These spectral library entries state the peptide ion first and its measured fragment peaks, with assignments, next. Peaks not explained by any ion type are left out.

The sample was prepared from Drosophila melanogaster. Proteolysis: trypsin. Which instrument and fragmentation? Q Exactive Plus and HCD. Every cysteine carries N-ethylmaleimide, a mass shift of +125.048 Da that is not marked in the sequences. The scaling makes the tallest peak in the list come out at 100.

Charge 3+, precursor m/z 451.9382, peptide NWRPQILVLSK
1. 129.10 / 90.9 "y1-H2O"
2. 130.09 / 38.9 "y1-NH3"
3. 147.11 / 82.7 "y1"
4. 159.09 / 18.7 "imm. W"
5. 216.13 / 22.6 "y2-H2O"
6. 229.12 / 16.3 "b3^2"
7. 234.14 / 92.6 "y2"
8. 273.13 / 44.3 "a2"
9. 347.23 / 66.2 "y3"
10. 446.30 / 76.4 "y4"
11. 449.29 / 16.7 "y8^2"
12. 527.34 / 100.0 "y9^2"
13. 559.38 / 64.7 "y5"
14. 620.38 / 63.9 "y10^2"
15. 665.31 / 16.2 "b5-NH3"
16. 672.47 / 14.9 "y6"
17. 682.34 / 27.8 "b5"
18. 778.40 / 15.6 "b6-NH3"
19. 795.42 / 15.0 "b6"
Probability: 99%

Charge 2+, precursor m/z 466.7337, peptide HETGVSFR
1. 72.08 / 22.4 "imm. V"
2. 84.05 / 9.6 "imm. E-H2O"
3. 102.06 / 19.3 "imm. E"
4. 110.07 / 100.0 "imm. H"
5. 112.09 / 8.9 "imm. R-NH3"
6. 158.09 / 7.9 "y1-NH3"
7. 175.12 / 43.5 "y1"
8. 239.11 / 28.1 "a2"
9. 249.10 / 11.8 "b2-H2O"
10. 267.11 / 49.3 "b2"
11. 409.22 / 5.4 "y3"
12. 457.73 / 21.3 "prec-H2O^2"
13. 565.31 / 10.5 "y5"
14. 666.36 / 55.9 "y6"
15. 795.40 / 34.5 "y7"
Probability: 99%

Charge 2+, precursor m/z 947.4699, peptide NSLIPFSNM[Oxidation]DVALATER
1. 173.13 / 2.6 "internal SL-CO"
2. 175.12 / 9.3 "y1"
3. 183.15 / 4.1 "internal IP-CO"
4. 185.13 / 2.9 "internal AL"
5. 201.12 / 3.2 "internal SL"
6. 202.08 / 17.8 "b2"
7. 211.14 / 2.3 "internal IP"
8. 287.17 / 20.2 "a3"
9. 297.16 / 17.7 "b3-H2O"
10. 298.14 / 2.8 "b3-NH3"
11. 315.17 / 100.0 "b3"
12. 332.16 / 2.4 "internal PFS"
13. 400.26 / 3.1 "a4"
14. 405.21 / 4.1 "y3"
15. 428.25 / 13.7 "b4"
16. 476.25 / 7.1 "y4"
17. 589.33 / 3.2 "y5"
18. 660.37 / 5.2 "y6"
19. 701.85 / 5.0 "y13-CH4SO^2"
20. 724.85 / 3.4 "y13-H2O^2"
21. 733.85 / 62.6 "y13^2"
22. 759.44 / 5.9 "y7"
23. 790.39 / 10.1 "y14^2"
24. 874.47 / 3.0 "y8"
25. 938.96 / 2.9 "prec-NH3^2"
26. 1021.50 / 3.1 "y9"
27. 1135.55 / 4.2 "y10"
28. 1158.58 / 6.0 "y11-CH4SO"
29. 1222.58 / 7.7 "y11"
30. 1369.65 / 3.0 "y12"
31. 1402.70 / 42.7 "y13-CH4SO"
32. 1448.68 / 3.8 "y13-H2O"
33. 1466.70 / 95.7 "y13"
34. 1579.79 / 3.7 "y14"
Probability: 99%